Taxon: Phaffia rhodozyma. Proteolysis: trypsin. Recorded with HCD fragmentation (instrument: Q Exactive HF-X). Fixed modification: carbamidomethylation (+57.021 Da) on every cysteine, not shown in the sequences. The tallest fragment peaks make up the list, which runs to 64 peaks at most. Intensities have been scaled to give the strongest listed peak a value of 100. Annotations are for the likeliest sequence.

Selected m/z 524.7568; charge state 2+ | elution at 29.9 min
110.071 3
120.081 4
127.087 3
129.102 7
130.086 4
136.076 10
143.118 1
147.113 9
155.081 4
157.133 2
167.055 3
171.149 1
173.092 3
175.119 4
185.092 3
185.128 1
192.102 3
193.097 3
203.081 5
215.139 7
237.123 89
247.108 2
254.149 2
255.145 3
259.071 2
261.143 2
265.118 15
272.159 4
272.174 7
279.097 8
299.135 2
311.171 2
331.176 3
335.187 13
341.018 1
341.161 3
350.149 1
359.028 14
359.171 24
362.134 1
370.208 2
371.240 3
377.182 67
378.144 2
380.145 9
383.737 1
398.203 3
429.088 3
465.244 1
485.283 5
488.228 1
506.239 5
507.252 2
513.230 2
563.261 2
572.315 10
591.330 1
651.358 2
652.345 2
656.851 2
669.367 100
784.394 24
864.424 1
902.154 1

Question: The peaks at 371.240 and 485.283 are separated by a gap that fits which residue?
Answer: Gap of 114.043 observed, consistent with residue mass 114.043 for asparagine (N).

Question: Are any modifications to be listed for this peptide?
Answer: None.

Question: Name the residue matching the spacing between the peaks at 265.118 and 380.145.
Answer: It works out to 115.027, which fits aspartate (D) (residue mass 115.027).

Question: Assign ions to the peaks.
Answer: imm Y = 136.076; y1 = 175.119; internal PS = 185.092; a2 = 237.123; b2-H2O = 247.108; y2-NH3 = 255.145; b2 = 265.118; y2 = 272.174; internal YD = 279.097; internal PSN = 299.135; internal NVP = 311.171; y6^2+ = 335.187; b3-H2O = 362.134; y3 = 371.240; b3 = 380.145; internal PSNV = 398.203; y4 = 485.283; y5 = 572.315; y6-H2O = 651.358; y6-NH3 = 652.345; y6 = 669.367; y7 = 784.394

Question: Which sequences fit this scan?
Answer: TYDPSNVPR (99%)

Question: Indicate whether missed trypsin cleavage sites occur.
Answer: Count: 0.

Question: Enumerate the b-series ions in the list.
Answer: b2 and b3.

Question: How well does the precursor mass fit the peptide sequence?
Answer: The error is +0.5 ppm relative to the theoretical m/z of 524.7565.

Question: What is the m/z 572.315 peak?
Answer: Identity of m/z 572.315: y5 - the last 5 residues (SNVPR), charge 1+.